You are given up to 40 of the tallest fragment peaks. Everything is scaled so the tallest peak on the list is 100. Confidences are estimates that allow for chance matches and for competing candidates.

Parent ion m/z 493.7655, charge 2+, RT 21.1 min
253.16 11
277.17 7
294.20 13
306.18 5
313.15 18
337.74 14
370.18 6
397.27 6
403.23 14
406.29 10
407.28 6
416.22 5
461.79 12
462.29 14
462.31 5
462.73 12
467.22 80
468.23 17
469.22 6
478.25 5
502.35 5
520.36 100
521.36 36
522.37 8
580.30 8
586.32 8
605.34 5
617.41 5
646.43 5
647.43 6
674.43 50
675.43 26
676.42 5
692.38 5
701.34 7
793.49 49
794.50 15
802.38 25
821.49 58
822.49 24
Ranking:
1. HRIIPGFM[Oxidation]: confident, 99%
Elemental formula: C45H71N13O10S; Theoretical neutral mass: 985.5168 Da; Intensity explained: 67%; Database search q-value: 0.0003
Fragment ions: y2 (313.15), y3 (370.18), y4 (467.22), y5 (580.30), b2 (294.20), b3 (407.28), b4 (520.36), b5 (617.41), b6 (674.43), b6++ (337.74), b7 (821.49), b2-NH3 (277.17), b4-H2O (502.35), a6 (646.43), y4 isotope (468.23), b4 isotope (521.36), b6 isotope (675.43), b7 isotope (822.49)

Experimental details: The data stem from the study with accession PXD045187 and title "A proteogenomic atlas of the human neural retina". The sample material stems from Homo sapiens. Conditions of this sample: material: neural retina; clinical group: healthy (no visual impairment). The protease used was chymotrypsin. Analysis was carried out on timsTOF Pro 2. Expect fragment mass errors of up to 0.5 m/z.